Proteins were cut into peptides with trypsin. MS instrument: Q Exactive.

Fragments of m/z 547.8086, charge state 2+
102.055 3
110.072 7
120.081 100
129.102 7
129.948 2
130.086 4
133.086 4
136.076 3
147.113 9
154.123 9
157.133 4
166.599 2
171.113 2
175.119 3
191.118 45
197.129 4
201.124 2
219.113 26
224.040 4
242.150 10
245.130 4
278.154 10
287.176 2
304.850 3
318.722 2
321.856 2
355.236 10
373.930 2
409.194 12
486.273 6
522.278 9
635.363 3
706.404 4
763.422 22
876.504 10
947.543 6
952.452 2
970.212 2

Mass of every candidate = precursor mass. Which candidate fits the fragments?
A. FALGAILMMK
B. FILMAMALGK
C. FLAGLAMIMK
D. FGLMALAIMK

The peptide is FALGAILMMK (A).

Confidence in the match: 99%
Assigned peaks:
ion	m/z
imm. F	120.081
y1-H2O+	129.102
y1-NH3+	130.086
y1+	147.113
int. LG	171.113
a2+	191.118
b2+	219.113
int. ALG	242.150
int. LM	245.130
y2+	278.154
int. LGAI	355.236
y3+	409.194
y4+	522.278
y5+	635.363
y6+	706.404
y7+	763.422
y8+	876.504
y9+	947.543